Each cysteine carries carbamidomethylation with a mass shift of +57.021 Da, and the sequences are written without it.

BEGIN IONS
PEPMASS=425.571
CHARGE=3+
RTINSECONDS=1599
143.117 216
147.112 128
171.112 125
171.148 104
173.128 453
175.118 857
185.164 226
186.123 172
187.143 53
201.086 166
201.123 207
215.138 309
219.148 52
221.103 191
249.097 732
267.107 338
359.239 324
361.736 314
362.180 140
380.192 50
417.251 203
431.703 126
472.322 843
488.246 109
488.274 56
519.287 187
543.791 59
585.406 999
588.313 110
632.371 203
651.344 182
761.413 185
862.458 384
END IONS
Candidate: VAELTEIESKR
ID confidence: 99%
Calculated monoisotopic mass: 1273.6878 Da | Intensity explained: 27% | Backbone bonds with an ion: 8 of 10 | Order taken from the database: E8-K10
Marked peaks: 175.118 -> y1 +R | 519.287 -> y4 +ESK | 632.371 -> y5 +I | 761.413 -> y6 +E | 862.458 -> y7 +T | 488.274 -> y8++ +L | 588.313 -> y10++ +AE | 171.112 -> b2 +VA | 543.791 -> y9-H2O++ | 143.117 -> a2

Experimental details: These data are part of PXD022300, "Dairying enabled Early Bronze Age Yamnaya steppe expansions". Conditions of this sample: organism: Homo sapiens; material: dental calculus (ancient). The enzyme used for digestion was trypsin. The instrument in this experiment was Q Exactive HF.